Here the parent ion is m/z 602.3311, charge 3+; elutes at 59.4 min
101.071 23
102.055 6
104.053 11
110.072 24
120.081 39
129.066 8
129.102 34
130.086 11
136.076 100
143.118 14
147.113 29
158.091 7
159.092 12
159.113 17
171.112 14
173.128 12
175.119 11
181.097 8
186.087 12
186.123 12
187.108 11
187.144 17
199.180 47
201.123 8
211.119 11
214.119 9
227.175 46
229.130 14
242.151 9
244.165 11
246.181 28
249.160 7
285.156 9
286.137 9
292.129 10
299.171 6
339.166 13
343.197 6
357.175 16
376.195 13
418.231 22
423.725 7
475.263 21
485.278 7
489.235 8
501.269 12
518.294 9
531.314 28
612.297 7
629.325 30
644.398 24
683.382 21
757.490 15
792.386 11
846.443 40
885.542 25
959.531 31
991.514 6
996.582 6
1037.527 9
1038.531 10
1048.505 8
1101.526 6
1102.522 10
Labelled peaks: 101.071 [Imm-Q], 129.102 [y1-H2O], 130.086 [y1-NH3], 136.076 [Imm-Y], 147.113 [y1], 242.151 [int GAL], 246.181 [y2], 343.197 [b3], 418.231 [y4], 489.235 [b9^2+], 501.269 [b5], 531.314 [y5], 612.297 [b6-NH3], 629.325 [b6], 644.398 [y6], 757.490 [y7], 792.386 [b7], 885.542 [y9], 996.582 [y10-NH3], 1048.505 [b10]
Leading candidate: KDVSAQYQGALLLGDVK
Match probability: 0.99
Runners-up: nothing close
PTMs: none
Chemical formula: C80H133N21O26
Matched intensity: 40%
Backbone bonds with an ion: 12 of 16
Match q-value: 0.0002
From protein: Coatomer subunit alpha (alphaCOP, O77285)
Protein positions: 726-742
Organism: Drosophila melanogaster
Precursor neutral mass: 1803.971 Da
Order not fixed by the main ion series: K1-V3, S4-A5, G14-D15

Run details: Sample organism: Drosophila melanogaster. Proteins were cut into peptides with trypsin. Note that the data were acquired on Q Exactive with HCD fragmentation.